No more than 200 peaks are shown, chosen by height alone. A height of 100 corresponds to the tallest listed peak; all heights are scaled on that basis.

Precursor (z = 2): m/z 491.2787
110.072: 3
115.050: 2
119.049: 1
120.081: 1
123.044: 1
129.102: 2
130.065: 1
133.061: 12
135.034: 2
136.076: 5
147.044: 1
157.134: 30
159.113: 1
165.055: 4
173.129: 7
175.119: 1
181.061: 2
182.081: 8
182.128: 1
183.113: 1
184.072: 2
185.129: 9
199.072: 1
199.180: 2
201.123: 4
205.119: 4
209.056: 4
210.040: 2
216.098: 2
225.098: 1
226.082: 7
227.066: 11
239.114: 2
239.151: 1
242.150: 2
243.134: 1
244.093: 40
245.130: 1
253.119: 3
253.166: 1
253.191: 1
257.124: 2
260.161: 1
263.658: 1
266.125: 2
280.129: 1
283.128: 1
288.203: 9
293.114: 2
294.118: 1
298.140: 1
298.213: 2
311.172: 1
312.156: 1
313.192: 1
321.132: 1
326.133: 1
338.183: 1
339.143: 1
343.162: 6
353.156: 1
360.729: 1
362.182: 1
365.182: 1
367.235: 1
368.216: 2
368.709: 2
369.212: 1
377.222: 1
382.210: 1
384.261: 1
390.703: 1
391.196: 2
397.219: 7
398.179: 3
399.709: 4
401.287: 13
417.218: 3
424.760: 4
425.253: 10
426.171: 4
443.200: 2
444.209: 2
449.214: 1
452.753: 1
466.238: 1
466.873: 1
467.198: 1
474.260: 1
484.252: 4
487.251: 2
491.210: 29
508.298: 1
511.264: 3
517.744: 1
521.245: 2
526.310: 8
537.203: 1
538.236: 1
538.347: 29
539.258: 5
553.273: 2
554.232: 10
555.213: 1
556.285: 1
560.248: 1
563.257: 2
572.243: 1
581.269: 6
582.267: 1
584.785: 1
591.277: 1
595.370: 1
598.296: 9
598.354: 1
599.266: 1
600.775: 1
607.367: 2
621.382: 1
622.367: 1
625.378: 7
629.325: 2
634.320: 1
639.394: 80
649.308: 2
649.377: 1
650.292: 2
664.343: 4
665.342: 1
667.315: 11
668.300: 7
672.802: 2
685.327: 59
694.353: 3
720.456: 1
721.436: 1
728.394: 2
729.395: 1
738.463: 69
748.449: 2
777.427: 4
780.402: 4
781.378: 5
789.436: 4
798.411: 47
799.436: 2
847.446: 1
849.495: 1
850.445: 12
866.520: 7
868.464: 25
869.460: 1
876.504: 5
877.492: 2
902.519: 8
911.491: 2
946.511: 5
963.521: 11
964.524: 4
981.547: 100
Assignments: 288.203 y2, 401.287 y3, 538.347 y4, 639.394 y5, 738.463 y6, 866.520 y7, 244.093 b2, 343.162 b3, 444.209 b4, 581.269 b5, 694.353 b6, 384.261 y3-NH3, 621.382 y5-H2O, 622.367 y5-NH3, 720.456 y6-H2O, 721.436 y6-NH3, 360.729 y6-H2O^2, 849.495 y7-NH3, 424.760 y7-H2O^2, 425.253 y7-NH3^2, 226.082 b2-H2O, 227.066 b2-NH3, 326.133 b3-NH3, 563.257 b5-H2O, 417.218 b7-NH3^2, 216.098 a2, 553.273 a5, 981.547 parent, 338.183 int. VTH, 466.238 int. QVTH, 508.298 int. THIR, 110.072 immonium H, 582.267 b5 13C
Top candidate: DQVTHIRI (prob. 99%)
Elemental formula: C42H72N14O13 | Theoretical neutral mass: 980.5403 Da | Error: +2.6 ppm | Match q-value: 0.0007
Likely interfering peptide: ALISNSHQL [z=2] - 185.129 b2, 260.161 y2, 298.213 b3, 397.219 y3, 484.252 y4, 598.296 y5, 685.327 y6, 798.411 y7, 911.491 y8

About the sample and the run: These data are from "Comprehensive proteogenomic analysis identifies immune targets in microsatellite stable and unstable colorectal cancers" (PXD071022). The analysed material came from Homo sapiens. Sample details: material: primary tumor tissue (colon); clinical group: colorectal adenocarcinoma; extract: HLA class I peptides (W6/32 immunoprecipitation). The peptides were measured without protease digestion. Run on Orbitrap Ascend.